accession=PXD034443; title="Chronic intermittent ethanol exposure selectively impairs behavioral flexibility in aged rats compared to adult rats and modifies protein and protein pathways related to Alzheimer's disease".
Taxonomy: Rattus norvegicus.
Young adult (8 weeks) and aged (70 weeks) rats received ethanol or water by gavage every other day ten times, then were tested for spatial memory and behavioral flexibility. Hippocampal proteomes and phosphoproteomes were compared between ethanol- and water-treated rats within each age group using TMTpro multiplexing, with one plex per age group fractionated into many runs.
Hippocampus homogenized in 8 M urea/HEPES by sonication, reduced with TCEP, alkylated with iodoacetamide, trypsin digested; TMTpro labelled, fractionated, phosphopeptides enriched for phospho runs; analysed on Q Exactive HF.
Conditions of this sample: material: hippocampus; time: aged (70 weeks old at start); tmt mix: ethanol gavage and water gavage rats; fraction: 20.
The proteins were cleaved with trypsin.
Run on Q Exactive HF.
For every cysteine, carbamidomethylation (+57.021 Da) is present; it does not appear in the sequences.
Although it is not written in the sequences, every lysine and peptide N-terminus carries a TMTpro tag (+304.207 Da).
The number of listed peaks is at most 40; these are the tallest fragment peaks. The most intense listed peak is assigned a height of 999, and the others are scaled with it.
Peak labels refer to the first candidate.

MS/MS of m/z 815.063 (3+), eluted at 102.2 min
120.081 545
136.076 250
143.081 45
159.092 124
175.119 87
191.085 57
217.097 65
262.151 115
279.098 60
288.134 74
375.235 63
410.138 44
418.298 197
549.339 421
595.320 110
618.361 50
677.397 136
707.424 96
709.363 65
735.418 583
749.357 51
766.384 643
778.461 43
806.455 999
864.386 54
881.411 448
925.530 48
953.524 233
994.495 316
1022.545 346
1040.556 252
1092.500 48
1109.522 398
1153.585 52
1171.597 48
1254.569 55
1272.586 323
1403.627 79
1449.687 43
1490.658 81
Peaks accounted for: 806.455 is b4, 766.384 is y7, 735.418 is b3, 120.081 is imm(F), 881.411 is y8, 549.339 is b2, 1109.522 is y10, 1022.545 is b6-H2O, 1272.586 is y11, 994.495 is y9, 1040.556 is b6, 136.076 is imm(Y), 953.524 is b5, 418.298 is b1, 159.092 is imm(W), 262.151 is y2, 595.320 is y5, 707.424 is a3, 175.119 is y1, 1490.658 is y13, 1403.627 is y12, 709.363 is y6, 375.235 is y3, 279.098 is int YD, 1254.569 is y11-H2O, 864.386 is y8-NH3, 1153.585 is b7-H2O, 749.357 is y7-NH3, 925.530 is a5, 1092.500 is y10-NH3, 1171.597 is b7, 410.138 is int MYD, 1449.687 is b9, 778.461 is a4
Peptide call: LMWAFSMYDLDGNGYISR [99%]
Modified residues: only the fixed ones
Chemical formula: C105[13C]7H164N24[15N]2O31S2
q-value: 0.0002
Observed mass: 2442.167 Da
Stretches of unproven order: G14-Y15